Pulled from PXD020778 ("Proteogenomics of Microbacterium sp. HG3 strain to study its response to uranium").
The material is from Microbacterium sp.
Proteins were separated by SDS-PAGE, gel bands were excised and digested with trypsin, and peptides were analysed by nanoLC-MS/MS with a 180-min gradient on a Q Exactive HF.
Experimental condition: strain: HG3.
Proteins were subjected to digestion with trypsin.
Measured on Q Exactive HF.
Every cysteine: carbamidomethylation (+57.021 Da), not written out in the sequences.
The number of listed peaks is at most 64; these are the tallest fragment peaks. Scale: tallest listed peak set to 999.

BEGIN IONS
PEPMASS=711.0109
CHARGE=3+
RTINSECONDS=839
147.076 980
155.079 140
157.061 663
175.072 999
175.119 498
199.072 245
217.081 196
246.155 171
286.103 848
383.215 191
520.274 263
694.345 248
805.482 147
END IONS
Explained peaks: 147.076 [a2], 157.061 [b2-18], 175.072 [b2], 175.119 [y1], 199.072 [int SE-18], 217.081 [int SE], 246.155 [y2], 286.103 [b3-18], 383.215 [y3], 520.274 [y4], 694.345 [y6]
Top hit: SSESALVIRDDYTSSHHAR (confidence 90%)
Calculated mass: 2130.0090 Da | Error: +0.9 ppm | Explained intensity: 95% | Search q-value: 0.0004 | Residues the ladder does not order: E3-T13